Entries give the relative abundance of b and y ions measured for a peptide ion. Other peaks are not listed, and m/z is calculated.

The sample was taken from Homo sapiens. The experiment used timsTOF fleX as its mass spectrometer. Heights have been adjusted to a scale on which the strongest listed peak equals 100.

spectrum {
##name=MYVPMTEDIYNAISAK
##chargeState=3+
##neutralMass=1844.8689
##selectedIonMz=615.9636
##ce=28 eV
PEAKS
295.111(60) b2, 603.346(100) y6,
766.409(59) y7, 879.493(59) y8,
994.520(36) y9
}

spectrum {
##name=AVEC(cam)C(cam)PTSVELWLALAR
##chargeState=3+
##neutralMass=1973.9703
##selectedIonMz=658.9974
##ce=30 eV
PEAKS
359.240(8) y3, 430.277(48) y4,
460.186(32) b4, 486.287(36) y8^2,
543.361(69) y5, 678.388(74) y12^2,
729.441(70) y6, 818.317(100) b7,
842.525(42) y7, 905.349(35) b8,
971.567(20) y8, 1004.418(9) b9,
1133.460(39) b10, 1157.668(10) y10,
1246.544(37) b11
}

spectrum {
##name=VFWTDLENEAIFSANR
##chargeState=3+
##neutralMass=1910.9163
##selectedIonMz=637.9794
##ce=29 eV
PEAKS
289.162(100) y2, 360.199(38) y3,
447.231(86) y4, 511.257(24) y9^2,
534.271(15) b4, 594.299(93) y5,
649.298(47) b5, 707.383(55) y6,
762.382(15) b6, 778.421(27) y7,
833.397(34) y14^2, 891.425(21) b7,
907.463(33) y8, 1005.468(21) b8,
1021.506(27) y9, 1134.510(24) b9,
1150.549(30) y10, 1205.547(22) b10,
1318.631(23) b11
}

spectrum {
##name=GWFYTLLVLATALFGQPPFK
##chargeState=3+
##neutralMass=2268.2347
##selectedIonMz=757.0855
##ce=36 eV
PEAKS
244.108(79) b2, 391.176(25) b3,
488.287(40) y4, 502.782(47) y9^2,
553.306(38) y10^2, 554.240(12) b4,
616.345(10) y5, 655.287(33) b5,
673.367(94) y6, 751.443(7) y14^2,
768.372(45) b6, 807.985(25) y15^2,
820.435(100) y7, 881.456(22) b7,
933.519(20) y8, 980.524(22) b8,
1004.556(24) y9, 1105.604(27) y10,
1106.614(19) y19^2, 1176.641(14) y11,
1289.725(11) y12, 1388.794(30) y13
}

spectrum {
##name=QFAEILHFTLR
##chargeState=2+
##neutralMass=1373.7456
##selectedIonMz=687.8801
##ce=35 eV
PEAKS
276.134(36) b2, 347.171(65) b3,
389.251(56) y3, 476.214(100) b4,
536.319(48) y4, 673.378(58) y5,
702.382(85) b6, 786.462(63) y6,
899.546(41) y7, 1028.589(58) y8,
1099.626(62) y9, 1246.694(32) y10
}

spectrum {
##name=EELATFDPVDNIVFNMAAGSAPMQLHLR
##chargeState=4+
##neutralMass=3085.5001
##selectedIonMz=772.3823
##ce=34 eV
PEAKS
372.177(16) b3, 425.262(29) y3,
443.214(57) b4, 447.753(33) y7^2,
544.261(46) b5, 555.298(60) y10^2,
590.816(48) y11^2, 626.335(64) y12^2,
666.405(14) y5, 691.330(20) b6,
691.855(35) y13^2, 748.877(35) y14^2,
797.445(27) y6, 806.357(51) b7,
822.411(100) y15^2, 871.945(46) y16^2,
894.498(30) y7, 903.409(48) b8,
985.509(29) y18^2, 1002.478(38) b9,
1043.022(36) y19^2, 1052.567(4) y9,
1109.588(23) y10, 1117.505(26) b10,
1141.083(28) y21^2, 1180.625(18) y11,
1198.596(22) y22^2, 1231.548(43) b11,
1251.663(23) y12, 1344.632(15) b12,
1443.700(12) b13
}